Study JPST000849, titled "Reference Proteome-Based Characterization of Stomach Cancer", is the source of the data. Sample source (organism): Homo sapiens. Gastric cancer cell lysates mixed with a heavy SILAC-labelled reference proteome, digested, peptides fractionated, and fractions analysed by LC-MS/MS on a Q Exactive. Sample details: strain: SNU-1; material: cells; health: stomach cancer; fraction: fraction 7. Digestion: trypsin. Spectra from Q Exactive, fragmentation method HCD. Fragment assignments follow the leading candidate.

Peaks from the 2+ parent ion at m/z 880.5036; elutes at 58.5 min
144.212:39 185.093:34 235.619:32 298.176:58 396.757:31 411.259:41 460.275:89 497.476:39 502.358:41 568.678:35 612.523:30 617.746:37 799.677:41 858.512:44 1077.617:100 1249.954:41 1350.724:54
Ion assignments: {"y4+": 460.275, "y10+": 1077.617, "b2+ +SP": 185.093, "b3+ +L": 298.176, "b4+ +L": 411.259}
Ranking: {"SPLLAGGSPPQPVVPAHK(+8.01)": 0.85}
Elemental formula: C74[13C]6H130N20[15N]2O22; Monoisotopic mass: 1758.9872 Da; Intensity explained: 41%; Cleavages seen: 5 of 17; Taxon: Homo sapiens; Precursor neutral mass: 1758.993 Da; Order taken from the database: S1-P2, A5-S8, P9-V14, P15-K18